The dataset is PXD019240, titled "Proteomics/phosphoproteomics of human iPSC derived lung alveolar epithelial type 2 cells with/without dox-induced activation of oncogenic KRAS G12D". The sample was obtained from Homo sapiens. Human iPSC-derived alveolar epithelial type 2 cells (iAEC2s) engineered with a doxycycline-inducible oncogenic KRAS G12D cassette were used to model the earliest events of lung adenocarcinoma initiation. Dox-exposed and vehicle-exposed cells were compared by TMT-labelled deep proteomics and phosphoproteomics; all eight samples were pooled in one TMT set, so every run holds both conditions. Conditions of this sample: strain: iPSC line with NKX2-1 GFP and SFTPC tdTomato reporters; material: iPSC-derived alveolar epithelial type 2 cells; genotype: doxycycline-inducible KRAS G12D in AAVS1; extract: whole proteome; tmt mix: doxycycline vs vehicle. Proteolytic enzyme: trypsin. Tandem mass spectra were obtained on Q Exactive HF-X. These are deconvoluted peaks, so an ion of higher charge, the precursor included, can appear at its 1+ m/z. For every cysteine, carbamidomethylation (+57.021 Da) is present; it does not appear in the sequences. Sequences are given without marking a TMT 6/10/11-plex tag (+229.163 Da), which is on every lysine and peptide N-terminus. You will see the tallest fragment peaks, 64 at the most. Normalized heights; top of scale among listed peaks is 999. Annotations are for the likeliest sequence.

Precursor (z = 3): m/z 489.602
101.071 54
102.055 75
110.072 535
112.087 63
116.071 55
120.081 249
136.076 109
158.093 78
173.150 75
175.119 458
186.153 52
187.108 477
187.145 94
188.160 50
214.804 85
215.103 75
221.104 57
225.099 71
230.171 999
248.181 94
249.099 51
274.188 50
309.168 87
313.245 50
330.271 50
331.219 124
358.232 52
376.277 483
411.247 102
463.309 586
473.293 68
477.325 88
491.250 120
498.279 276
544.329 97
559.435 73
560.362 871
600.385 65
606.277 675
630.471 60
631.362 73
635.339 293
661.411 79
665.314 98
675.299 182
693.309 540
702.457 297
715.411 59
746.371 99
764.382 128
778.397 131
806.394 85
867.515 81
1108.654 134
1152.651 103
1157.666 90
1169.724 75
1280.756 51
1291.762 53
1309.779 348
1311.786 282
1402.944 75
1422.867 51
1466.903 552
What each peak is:
y1 +K	376.277
y2 +S	463.309
y3 +P	560.362
y4 +T	661.411
b1 +T	331.219
b2 +C	491.250
b3 +D	606.277
b4 +S	693.309
b5 +I	806.394
b4-H2O	675.299
a4	665.314
a5	778.397
tag ion	230.171
Top hit: TCDSITPSK
Assignment confidence: 0.99
Elemental formula: C56[13C]8H109N13[15N]2O21S | Monoisotopic mass: 1465.7852 Da | Bonds covered: 8 of 8 | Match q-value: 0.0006 | From protein: Nucleolar protein 8 (NOL8, Q76FK4) | Taxon: Homo sapiens | Precursor neutral mass: 1465.784 Da | Order not fixed by the main ion series: none